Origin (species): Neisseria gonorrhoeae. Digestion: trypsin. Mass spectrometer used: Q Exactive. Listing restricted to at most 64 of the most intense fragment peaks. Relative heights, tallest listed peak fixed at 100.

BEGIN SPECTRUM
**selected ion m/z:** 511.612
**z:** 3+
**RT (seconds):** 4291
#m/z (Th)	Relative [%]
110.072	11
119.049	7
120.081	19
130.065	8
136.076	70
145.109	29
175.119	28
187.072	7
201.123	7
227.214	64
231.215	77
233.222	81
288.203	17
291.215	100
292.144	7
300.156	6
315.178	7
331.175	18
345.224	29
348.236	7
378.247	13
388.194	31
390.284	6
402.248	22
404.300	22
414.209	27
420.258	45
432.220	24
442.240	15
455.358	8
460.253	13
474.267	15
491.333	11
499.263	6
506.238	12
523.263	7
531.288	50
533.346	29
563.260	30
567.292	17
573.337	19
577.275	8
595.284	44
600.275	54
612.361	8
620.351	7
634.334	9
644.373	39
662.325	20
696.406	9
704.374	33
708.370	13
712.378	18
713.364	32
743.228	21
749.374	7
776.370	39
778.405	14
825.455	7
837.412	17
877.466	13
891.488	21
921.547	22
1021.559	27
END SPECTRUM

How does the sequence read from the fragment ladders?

The 3+ precursor ion, m/z 511.612, has neutral mass 1531.814 Da.

y fragments, read from the C-terminus, starting with one water and one proton (19.018):
y1 291.215: +272.197 = K(+144.10)
y2 420.258: +129.043 = E
y3 533.346: +113.088 = L/I
y4 696.406: +163.060 = Y
y5 825.455: +129.049 = E
From the end of the y ladder to the whole peptide (MH+): 707.37 = a gap, left open

The b series goes from the N-terminus, and its starting value is a proton (1.007):
b ion 331.175: +330.168 = a gap, perhaps W, or A + D, or E + G, after taking off the terminal +144.10
b ion 432.220: +101.045 = T
b ion 595.284: +163.064 = Y
b ion 708.370: +113.086 = L/I
b ion 837.412: +129.042 = E

Result: [330.168]TYLEYLEK(itraq4), incomplete where a mass is shown. L is written for L/I.

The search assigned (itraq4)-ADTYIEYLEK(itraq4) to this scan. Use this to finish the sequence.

Gap 330.168 -> (itraq4)-AD (330.166)
Peptide mass: 1531.801 Da (calculated).

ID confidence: very likely
Marked peaks: 136.076 (immonium Y); 145.109 (cleaved tag); 291.215 (y_1+); 331.175 (b_2+); 402.248 (y_2-H2O+); 414.209 (b_3-H2O+); 420.258 (y_2+); 432.220 (b_3+); 533.346 (y_3+); 567.292 (a_4+); 577.275 (b_4-H2O+); 595.284 (b_4+); 696.406 (y_4+); 708.370 (b_5+); 825.455 (y_5+); 837.412 (b_6+)